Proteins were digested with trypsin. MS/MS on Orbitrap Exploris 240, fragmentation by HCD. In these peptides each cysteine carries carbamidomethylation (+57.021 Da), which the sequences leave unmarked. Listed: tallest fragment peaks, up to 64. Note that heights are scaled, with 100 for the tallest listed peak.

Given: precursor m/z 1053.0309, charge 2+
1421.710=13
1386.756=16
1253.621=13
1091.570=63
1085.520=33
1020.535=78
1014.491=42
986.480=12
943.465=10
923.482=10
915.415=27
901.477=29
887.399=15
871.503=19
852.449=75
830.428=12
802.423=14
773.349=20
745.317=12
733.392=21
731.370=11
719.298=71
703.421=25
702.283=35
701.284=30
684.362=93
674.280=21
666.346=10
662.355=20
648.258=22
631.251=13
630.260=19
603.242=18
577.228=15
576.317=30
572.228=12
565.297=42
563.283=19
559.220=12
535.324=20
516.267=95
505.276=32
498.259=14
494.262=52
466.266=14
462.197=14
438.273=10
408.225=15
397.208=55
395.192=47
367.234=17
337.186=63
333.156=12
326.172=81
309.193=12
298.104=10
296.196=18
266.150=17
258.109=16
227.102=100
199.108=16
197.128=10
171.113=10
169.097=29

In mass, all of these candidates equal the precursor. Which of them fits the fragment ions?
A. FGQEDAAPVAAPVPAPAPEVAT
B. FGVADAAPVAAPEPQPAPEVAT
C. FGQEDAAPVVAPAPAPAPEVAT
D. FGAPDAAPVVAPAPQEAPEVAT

C - FGQEDAAPVVAPAPAPAPEVAT.

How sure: 0.99
Ion assignments: 227.102 [internal-PE]; 516.267 [y5]; 684.362 [y7]; 326.172 [internal-PEV]; 1020.535 [y11]; 852.449 [y9]; 719.298 [b7]; 337.186 [internal-APAP]; 1091.570 [y12]; 397.208 [internal-APEV]; 494.262 [internal-PAPEV]; 395.192 [internal-PAPE]; 1014.491 [b10]; 565.297 [internal-PAPEVA]; 702.283 [b7-NH3]; 1085.520 [b11]; 505.276 [internal-PAPAPA]; 701.284 [b7-H2O]; 169.097 [internal-AP]; 915.415 [b9]; 648.258 [b6]; 535.324 [internal-PVVAPA]; 630.260 [b6-H2O]; 563.283 [internal-PAPAPE]; 296.196 [internal-PVV]; 367.234 [internal-APVV]; 266.150 [internal-PAP]; 199.108 [internal-PE-CO]; 1386.756 [y15]; 258.109 [internal-QE]; 577.228 [b5]; 498.259 [y5-H2O]; 462.197 [b4]; 1421.710 [b15]; 1253.621 [b13]; 559.220 [b5-H2O]; 333.156 [b3]; 171.113 [internal-VA]; 923.482 [y10]; 197.128 [internal-PV]; 666.346 [y7-H2O]